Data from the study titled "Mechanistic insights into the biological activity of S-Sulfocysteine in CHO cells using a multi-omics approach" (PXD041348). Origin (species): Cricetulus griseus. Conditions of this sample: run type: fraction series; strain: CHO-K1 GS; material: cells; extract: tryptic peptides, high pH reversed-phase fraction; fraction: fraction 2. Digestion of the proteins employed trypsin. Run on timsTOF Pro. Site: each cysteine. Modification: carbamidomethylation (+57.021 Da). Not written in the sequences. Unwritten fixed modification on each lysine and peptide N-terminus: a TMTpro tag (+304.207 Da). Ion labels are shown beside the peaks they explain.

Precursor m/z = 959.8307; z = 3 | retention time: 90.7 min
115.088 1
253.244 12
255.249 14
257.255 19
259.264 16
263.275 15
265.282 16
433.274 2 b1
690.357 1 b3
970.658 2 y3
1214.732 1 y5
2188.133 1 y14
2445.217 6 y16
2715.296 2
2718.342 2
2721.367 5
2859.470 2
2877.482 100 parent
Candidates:
#1 QPCPSESDMVIDEDKSK, probability 90%
Elemental formula: C103[13C]21H204N24[15N]6O42S2 | Calculated mass: 2876.4717 Da | Share of listed intensity explained: 52% | Bond coverage: 4 of 16 | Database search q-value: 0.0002 | Measured neutral mass: 2876.470 Da